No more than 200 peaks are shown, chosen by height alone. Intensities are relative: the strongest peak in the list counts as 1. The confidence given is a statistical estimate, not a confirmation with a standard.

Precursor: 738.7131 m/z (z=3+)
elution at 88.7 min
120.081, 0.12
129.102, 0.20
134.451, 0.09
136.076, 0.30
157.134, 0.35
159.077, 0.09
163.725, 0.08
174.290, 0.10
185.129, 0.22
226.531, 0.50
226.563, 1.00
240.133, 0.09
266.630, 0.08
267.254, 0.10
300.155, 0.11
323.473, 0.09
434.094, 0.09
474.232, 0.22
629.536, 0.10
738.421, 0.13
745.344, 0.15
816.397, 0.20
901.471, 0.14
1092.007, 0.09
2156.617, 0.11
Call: TGTITAENLVLEGVAGVDPSDR - about even, 60%
Fragment ions:
b(2) 159.08
y(4) 474.23
y(7) 745.34
y(8) 816.40
b(9) 901.47

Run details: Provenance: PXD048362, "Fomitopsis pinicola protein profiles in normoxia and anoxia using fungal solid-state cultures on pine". Sample species: Fomitopsis pinicola. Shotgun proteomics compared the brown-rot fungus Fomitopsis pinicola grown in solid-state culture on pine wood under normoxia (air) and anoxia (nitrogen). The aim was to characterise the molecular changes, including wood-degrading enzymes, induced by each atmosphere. The digestion used trypsin. Data were collected on Orbitrap Exploris 480.